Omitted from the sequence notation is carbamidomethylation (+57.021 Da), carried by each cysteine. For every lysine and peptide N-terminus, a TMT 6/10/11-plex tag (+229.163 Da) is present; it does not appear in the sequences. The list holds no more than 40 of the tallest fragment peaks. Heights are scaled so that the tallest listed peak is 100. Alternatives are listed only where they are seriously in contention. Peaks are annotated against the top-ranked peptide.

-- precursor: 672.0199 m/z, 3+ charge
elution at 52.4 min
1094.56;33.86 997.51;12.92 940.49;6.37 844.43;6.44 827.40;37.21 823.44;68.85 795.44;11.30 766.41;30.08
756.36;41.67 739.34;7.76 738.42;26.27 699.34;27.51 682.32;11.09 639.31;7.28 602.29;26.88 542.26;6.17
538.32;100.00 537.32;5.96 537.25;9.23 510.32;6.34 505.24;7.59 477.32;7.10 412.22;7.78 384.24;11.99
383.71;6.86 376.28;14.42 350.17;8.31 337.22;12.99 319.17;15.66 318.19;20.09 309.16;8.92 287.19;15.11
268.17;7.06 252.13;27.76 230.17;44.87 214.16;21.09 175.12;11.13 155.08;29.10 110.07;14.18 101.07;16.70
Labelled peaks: y(1) +R at 175.12; y(3) +SG at 319.17; y(5) +GE at 505.24; y(6) +P at 602.29; y(7) +P at 699.34; y(7)++ at 350.17; y(8) +G at 756.36; y(9) +A at 827.40; y(10) +L at 940.49; y(11) +G at 997.51; y(12) +P at 1094.56; b(1) +G at 287.19; b(2) +P at 384.24; b(4) +PG at 538.32; b(6) +PM at 766.41; b(7) +G at 823.44; y(7)-NH3 at 682.32; y(8)-NH3 at 739.34; a(4) at 510.32; a(6) at 738.42; a(7) at 795.44; int PG at 155.08; int PPG at 252.13; int PGL at 268.17; int GPPG at 309.16; int PPGPMG at 537.25; intact tag at 230.17
Best match: GPPGPMGPPGLAGPPGESGR - confident, 99%
Molecular formula: C85[13C]4H141N24[15N]O26S
Monoisotopic mass: 2013.0305 Da
Error: +3.7 ppm
Explained intensity: 81%
Bonds covered: 15 of 19
From protein: Collagen alpha-1(I) chain (Col1a1, P11087)
Location: 984-1003
Taxon: Mus musculus
Observed mass: 2013.038 Da

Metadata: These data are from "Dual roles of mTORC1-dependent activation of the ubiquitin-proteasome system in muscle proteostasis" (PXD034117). The biological source of the sample is Mus musculus. Peptides were produced with trypsin as the protease. The spectra were recorded on Q Exactive HF.